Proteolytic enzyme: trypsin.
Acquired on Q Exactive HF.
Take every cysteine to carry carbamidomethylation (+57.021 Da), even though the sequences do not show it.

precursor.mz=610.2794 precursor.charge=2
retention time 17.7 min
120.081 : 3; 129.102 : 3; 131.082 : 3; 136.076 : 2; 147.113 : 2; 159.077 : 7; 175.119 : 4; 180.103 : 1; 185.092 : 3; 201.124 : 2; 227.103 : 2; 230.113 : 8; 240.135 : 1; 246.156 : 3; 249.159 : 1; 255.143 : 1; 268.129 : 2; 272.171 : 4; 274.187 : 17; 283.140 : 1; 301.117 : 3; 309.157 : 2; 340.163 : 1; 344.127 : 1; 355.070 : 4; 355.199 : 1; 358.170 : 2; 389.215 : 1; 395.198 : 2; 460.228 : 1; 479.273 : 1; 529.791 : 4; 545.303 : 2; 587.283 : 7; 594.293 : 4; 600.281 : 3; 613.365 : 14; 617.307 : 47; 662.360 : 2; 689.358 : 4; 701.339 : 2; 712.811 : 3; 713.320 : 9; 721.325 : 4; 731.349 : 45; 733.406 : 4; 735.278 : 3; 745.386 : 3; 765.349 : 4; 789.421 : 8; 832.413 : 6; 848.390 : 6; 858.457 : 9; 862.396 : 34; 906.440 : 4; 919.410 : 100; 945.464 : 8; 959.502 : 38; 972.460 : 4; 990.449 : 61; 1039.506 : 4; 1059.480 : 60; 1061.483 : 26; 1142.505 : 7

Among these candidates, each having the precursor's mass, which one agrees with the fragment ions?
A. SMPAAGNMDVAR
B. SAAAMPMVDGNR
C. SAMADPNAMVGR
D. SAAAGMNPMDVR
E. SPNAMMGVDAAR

Pick D, SAAAGMNPMDVR. b and y ions matched to peaks: 2 for A, 6 for B, 3 for C, 12 for D and 3 for E.

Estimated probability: 99%
Fragment assignments:
* 131.082 = a2
* 159.077 = b2
* 175.119 = y1
* 230.113 = b3
* 274.187 = y2
* 283.140 = b4-H2O
* 340.163 = b5-H2O
* 344.127 = internal-PMD
* 358.170 = b5
* 389.215 = y3
* 600.281 = y5-NH3
* 617.307 = y5
* 731.349 = y6
* 862.396 = y7
* 919.410 = y8
* 990.449 = y9
* 1061.483 = y10